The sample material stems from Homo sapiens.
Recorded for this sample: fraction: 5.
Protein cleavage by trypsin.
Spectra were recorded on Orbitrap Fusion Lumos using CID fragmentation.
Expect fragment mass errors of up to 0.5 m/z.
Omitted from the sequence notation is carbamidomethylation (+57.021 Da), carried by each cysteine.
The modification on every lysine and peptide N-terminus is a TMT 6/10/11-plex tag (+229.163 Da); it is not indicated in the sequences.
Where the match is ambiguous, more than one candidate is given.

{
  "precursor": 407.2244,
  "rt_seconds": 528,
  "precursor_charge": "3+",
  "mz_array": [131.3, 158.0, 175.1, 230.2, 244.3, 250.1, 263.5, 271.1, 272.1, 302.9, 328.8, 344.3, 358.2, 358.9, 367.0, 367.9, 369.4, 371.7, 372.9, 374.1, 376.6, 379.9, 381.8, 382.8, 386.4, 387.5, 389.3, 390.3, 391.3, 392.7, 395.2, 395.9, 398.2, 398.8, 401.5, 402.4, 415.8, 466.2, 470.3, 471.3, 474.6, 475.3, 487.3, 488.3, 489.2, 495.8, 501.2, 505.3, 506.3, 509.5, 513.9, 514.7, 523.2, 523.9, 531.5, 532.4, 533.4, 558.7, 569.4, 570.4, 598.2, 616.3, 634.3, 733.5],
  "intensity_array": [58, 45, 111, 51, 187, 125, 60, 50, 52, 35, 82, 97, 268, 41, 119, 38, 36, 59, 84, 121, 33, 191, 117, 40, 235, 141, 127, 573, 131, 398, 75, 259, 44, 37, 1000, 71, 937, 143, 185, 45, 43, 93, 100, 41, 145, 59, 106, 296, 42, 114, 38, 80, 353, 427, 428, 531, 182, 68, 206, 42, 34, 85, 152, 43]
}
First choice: TRVEDTNR
Est. probability: 99%
Mods: only the fixed ones | Molecular formula: C46[13C]4H87N16[15N]O18 | Mass error: -0.5 ppm | Share of listed intensity explained: 48% | Cleavages seen: 6 of 7 | Neutral mass: 1218.651 Da
Interpreted peaks: y1+ 175.1; b2++ or y4-H2O++ 244.3; y2-NH3+ 272.1; b4++ or y6-H2O++ 358.2; y3+ 390.3; y3+ isotope 391.3; p-H2O+++ 401.5; b5++ 415.8; b6++ 466.2; b2-NH3+ 470.3; b2-NH3+ isotope 471.3; b2+ 487.3; y4+ 505.3; y4+ isotope 506.3; b7++ 523.2; b3-NH3+ 569.4; b3-NH3+ isotope 570.4; y5+ 634.3; y6+ 733.5